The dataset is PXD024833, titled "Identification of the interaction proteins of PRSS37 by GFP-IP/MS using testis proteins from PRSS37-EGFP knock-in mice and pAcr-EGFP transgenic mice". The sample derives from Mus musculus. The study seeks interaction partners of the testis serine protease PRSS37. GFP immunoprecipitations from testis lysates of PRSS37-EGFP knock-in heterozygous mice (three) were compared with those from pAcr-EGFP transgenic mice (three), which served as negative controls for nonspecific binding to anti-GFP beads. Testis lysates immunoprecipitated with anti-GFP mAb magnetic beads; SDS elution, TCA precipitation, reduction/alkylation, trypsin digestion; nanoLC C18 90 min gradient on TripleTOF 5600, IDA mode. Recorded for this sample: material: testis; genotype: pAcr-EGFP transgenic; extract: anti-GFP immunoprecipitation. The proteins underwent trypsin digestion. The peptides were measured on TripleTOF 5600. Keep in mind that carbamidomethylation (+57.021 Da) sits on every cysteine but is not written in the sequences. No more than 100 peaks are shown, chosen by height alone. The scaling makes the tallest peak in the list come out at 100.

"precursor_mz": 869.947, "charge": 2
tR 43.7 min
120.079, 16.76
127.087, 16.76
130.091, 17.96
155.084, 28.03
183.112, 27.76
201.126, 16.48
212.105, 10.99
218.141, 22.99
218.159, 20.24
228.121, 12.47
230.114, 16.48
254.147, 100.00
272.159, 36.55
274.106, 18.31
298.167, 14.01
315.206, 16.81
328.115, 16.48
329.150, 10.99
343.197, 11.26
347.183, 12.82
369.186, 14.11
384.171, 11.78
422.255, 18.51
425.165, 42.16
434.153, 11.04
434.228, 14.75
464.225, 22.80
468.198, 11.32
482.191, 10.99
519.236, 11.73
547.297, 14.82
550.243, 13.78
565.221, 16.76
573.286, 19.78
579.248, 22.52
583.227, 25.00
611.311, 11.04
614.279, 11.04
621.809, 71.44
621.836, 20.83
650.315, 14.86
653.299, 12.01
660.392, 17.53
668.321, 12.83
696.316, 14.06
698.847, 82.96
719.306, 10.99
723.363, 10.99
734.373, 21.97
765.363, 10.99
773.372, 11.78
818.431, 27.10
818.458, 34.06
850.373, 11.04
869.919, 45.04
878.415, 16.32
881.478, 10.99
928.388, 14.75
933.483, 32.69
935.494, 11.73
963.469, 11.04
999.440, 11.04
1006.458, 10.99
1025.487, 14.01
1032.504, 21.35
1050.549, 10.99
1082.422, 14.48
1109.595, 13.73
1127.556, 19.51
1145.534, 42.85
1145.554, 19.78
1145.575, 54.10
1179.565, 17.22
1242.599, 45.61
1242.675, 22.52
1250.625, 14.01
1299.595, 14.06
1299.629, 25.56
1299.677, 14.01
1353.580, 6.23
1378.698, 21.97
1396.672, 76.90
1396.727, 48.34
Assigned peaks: {"434.228": "y4", "547.297": "y5 +L", "660.392": "y6 +L", "818.458": "y8 +GT", "933.483": "y9 +D", "1145.575": "y11 +PD", "573.286": "y11^2+", "1242.599": "y12 +P", "621.809": "y12^2+", "1299.629": "y13 +G", "650.315": "y13^2+", "1396.672": "y14 +P", "698.847": "y14^2+", "734.373": "y15^2+ +A", "201.126": "b2 +LS", "272.159": "b3 +A", "343.197": "b4 +A", "1127.556": "y11-H2O", "1378.698": "y14-H2O", "183.112": "b2-H2O", "254.147": "b3-H2O", "230.114": "int SAA", "425.165": "int PPDD"}
ID: LSAAPGPPDDGTLLSEAK
Confidence: 99%
Theoretical neutral mass: 1737.8785 Da | Share of listed intensity explained: 45% | Backbone bonds with an ion: 11 of 17 | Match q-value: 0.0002 | Protein match: Centrosomal protein of 131 kDa (Cep131, Q62036) | Organism: Mus musculus | Neutral mass: 1737.879 Da | Order not fixed by the main ion series: L1-S2, P8-D9, G11-T12, S15-K18